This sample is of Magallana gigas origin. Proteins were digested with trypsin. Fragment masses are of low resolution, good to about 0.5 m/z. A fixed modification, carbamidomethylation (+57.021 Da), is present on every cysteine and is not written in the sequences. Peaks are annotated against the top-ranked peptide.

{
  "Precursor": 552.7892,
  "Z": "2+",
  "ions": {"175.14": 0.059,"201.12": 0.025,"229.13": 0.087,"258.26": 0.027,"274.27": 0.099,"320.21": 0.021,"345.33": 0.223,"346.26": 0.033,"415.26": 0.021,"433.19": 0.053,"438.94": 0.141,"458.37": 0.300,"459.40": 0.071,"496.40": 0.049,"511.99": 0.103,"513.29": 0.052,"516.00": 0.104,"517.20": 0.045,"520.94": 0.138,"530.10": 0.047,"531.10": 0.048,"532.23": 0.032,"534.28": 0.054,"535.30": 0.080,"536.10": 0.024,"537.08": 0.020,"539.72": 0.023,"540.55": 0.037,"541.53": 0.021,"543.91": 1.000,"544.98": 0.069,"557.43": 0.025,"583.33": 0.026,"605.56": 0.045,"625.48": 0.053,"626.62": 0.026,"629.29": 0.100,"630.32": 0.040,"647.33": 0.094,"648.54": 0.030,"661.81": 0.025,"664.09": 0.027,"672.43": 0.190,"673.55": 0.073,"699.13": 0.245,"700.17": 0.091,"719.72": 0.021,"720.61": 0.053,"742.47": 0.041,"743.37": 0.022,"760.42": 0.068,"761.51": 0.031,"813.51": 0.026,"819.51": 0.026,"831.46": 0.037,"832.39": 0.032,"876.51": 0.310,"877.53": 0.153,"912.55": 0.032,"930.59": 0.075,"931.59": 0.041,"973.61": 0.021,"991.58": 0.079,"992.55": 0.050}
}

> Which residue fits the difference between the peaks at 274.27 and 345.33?
With a residue mass of 71.04, alanine (A) matches the gap of 71.06.

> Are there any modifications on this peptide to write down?
Yes, it carries oxidation on M4.

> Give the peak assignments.
y1 175.14 | a2 201.12 | b2 229.13 | a3 258.26 | y2 274.27 | y3 345.33 | b4-H2O 415.26 | b4 433.19 | y8++ 438.94 | y4 458.37 | y4 isotope 459.40 | precursor-H2O++ 543.91 | y5 557.43 | b6-H2O 629.29 | b6-H2O isotope 630.32 | b6 647.33 | y6 672.43 | y6 isotope 673.55 | b7-H2O 742.47 | b7-H2O isotope 743.37 | b7 760.42 | b7 isotope 761.51 | b8-H2O 813.51 | y7 819.51 | b8 831.46 | y8 876.51 | y8 isotope 877.53 | b9-H2O 912.55 | b9 930.59 | b9 isotope 931.59 | y9-H2O 973.61 | y9 991.58 | y9 isotope 992.55

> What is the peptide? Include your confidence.
IDGM[+15.9949]DVLAVR
How sure: 99%

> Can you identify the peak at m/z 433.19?
Ion: b4. m/z: 433.19. Corresponds to the first 4 residues (IDGM), charge 1+.

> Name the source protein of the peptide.
pyruvate dehydrogenase (acetyl-transferring) (CGI_10004181, K1QI11), residues 312 to 321; number of other genes with the same peptide: 5.

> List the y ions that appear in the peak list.
y1, y2, y3, y4, y5, y6, y7, y8 and y9.